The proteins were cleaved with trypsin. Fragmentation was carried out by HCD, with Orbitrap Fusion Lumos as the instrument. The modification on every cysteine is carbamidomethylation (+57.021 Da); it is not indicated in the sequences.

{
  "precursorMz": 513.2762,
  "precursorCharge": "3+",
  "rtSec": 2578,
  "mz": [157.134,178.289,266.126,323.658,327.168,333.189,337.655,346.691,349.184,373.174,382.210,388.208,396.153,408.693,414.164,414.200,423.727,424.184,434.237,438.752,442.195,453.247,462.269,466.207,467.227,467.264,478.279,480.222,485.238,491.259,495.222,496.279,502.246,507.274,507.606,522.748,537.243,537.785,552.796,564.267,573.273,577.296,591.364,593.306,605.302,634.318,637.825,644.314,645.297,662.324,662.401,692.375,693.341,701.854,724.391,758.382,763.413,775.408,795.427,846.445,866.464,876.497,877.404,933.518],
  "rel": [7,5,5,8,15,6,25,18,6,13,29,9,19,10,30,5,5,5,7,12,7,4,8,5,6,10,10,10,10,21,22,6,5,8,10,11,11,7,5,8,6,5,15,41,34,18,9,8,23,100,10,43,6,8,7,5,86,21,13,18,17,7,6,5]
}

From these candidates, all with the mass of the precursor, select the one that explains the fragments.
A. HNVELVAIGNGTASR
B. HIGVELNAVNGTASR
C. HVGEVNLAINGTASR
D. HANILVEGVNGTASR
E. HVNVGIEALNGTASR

Choice A, HNVELVAIGNGTASR. Count of matched b and y ions: 20 for A, 11 for B, 7 for C, 7 for D and 8 for E.

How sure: 99%
Fragment assignments: 333.189: y3; 346.691: b6^2; 382.210: b7^2; 388.208: y8^2; 423.727: y9^2; 434.237: y4; 438.752: b8^2; 467.264: b9^2; 480.222: b4; 491.259: y5; 507.274: parent-H2O^3; 507.606: parent-NH3^3; 552.796: b11^2; 593.306: b5; 605.302: y6; 644.314: y7-H2O; 645.297: y7-NH3; 662.324: y7; 692.375: b6; 758.382: y8-NH3; 763.413: b7; 775.408: y8; 846.445: y9; 876.497: b8; 933.518: b9
Likely co-fragmented peptide: HQAEAHAAIDTFTK, 3+, precursor 513.92. Ions: 266.126: b2; 466.207: b4; 496.279: y4; 537.243: b5; 724.391: y6; 795.427: y7; 866.464: y8